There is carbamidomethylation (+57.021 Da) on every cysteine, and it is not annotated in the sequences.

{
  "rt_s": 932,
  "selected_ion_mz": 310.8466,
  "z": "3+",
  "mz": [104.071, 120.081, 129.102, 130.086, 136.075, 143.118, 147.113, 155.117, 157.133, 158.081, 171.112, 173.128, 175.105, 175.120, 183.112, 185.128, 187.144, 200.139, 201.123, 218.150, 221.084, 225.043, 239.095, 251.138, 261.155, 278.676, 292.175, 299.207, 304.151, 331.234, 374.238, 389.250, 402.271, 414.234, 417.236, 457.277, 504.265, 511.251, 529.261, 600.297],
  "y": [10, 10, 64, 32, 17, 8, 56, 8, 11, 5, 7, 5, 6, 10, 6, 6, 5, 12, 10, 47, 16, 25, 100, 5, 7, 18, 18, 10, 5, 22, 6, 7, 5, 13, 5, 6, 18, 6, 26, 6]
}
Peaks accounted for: y1+ = 147.113 | y2+ = 218.150 | y3+ = 331.234 | y4+ = 402.271 | b2+ = 200.139 | b3+ = 299.207 | b4+ = 414.234 | b5+ = 529.261 | b6+ = 600.297 | y1-H2O+ = 129.102 | y1-NH3+ = 130.086 | y2-NH3+ = 201.123 | b2-NH3+ = 183.112 | b5-H2O+ = 511.251
ID: KAVDDALAK - secure, 99%
Theoretical neutral mass: 929.5182 Da | From protein: Pyruvate dehydrogenase E1 component subunit alpha (AXG93_2556s1140, A0A176VEE8) | Residues: 355-363 | Observed mass: 929.518 Da

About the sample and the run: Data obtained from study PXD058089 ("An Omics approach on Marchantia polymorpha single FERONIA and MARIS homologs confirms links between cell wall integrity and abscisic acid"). This sample is of Marchantia polymorpha origin. Experimental condition: run type: fraction series; material: thallus with rhizoids; pooled conditions: Tak-1, Tak-2, Mpfer-1, Mpmri-1; extract: strong cation exchange fractionation; fraction: SCX fraction 6. Protein cleavage by trypsin. These are HCD spectra acquired on Q Exactive Plus.